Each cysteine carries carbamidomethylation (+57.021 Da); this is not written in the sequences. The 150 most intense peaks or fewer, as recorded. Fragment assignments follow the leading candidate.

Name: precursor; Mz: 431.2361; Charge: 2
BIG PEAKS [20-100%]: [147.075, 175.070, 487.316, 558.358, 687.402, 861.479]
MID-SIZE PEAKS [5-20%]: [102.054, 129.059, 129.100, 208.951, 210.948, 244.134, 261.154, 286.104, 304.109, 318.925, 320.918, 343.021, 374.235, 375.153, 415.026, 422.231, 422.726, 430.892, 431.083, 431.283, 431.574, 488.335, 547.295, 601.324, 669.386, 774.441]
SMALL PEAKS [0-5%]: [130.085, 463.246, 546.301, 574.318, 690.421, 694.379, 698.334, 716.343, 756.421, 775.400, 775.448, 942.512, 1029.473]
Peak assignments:
| m/z | ion |
|---|---|
| 102.05 | imm E |
| 129.10 | y1-H2O |
| 130.09 | y1-NH3 |
| 147.08 | a2 |
| 175.07 | b2 |
| 261.15 | y2 |
| 286.10 | b3-H2O |
| 304.11 | b3 |
| 374.24 | y3 |
| 375.15 | b4 |
| 422.23 | parent-H2O²⁺ |
| 422.73 | parent-NH3²⁺ |
| 487.32 | y4 |
| 558.36 | y5 |
| 601.32 | b6 |
| 669.39 | y6-H2O |
| 687.40 | y6 |
| 698.33 | b7-NH3 |
| 756.42 | y7-H2O |
| 774.44 | y7 |
| 775.45 | y7 M+1 |
Putative peptide: SSEALLNK
Reliability: 99%
Mods: none
Formula: C36H64N10O14
Theoretical neutral mass: 860.4603 Da
Bond coverage: 6 of 7
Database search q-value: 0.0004
Neutral mass: 860.458 Da
Residues whose order the peaks leave open: N7-K8

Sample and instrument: Sample conditions: organism: Schwanniomyces etchellsii; strain: CECT 11406; material: yeast cells. The digestion used trypsin. Instrument | TripleTOF 6600+.